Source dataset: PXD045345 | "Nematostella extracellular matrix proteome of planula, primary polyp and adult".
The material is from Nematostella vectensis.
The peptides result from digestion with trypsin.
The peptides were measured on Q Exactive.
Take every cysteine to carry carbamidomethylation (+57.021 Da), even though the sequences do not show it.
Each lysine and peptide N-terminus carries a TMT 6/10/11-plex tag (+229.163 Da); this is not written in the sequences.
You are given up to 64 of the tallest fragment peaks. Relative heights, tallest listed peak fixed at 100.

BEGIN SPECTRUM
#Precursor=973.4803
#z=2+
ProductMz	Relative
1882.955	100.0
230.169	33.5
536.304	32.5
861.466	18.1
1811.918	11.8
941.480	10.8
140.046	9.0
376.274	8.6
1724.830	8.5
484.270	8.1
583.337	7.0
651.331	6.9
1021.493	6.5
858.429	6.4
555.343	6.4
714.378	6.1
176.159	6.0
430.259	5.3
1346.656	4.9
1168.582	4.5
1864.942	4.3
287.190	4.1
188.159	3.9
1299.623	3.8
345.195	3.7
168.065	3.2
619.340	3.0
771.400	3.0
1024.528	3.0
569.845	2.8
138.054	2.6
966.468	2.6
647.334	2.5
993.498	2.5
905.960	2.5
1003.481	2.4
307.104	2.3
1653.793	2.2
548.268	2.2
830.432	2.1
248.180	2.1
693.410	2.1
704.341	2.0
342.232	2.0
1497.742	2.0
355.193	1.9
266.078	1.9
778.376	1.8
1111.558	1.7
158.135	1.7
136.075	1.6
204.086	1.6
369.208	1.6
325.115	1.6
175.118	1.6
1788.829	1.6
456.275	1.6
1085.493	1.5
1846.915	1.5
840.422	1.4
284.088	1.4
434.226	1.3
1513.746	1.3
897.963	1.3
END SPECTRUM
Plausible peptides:
1) GM[Oxidation]NVMGSYPIDCK - very strong
Chemical formula: C77[13C]8H138N18[15N]2O25S3; Theoretical neutral mass: 1944.9513 Da; Precursor error: -2.7 ppm; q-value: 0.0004; Organism: Nematostella vectensis; Precursor neutral mass: 1944.946 Da; Residues the ladder does not order: P9-I10
Annotation: 136.08 = Y immonium; 230.17 = tag ion; 287.19 = b1; 376.27 = y1; 434.23 = b2; 484.27 = b3-CH4SO; 536.30 = y2; 548.27 = b3; 583.34 = b4-CH4SO; 619.34 = a4; 647.33 = b4; 651.33 = y3; 714.38 = b5-CH4SO; 771.40 = b6-CH4SO; 778.38 = b5; 858.43 = b7-CH4SO; 861.47 = y5; 941.48 = precursor-CH4SO^2; 1021.49 = b8-CH4SO; 1024.53 = y6; 1085.49 = b8; 1111.56 = y7; 1168.58 = y8; 1299.62 = y9; 1346.66 = b11-CH4SO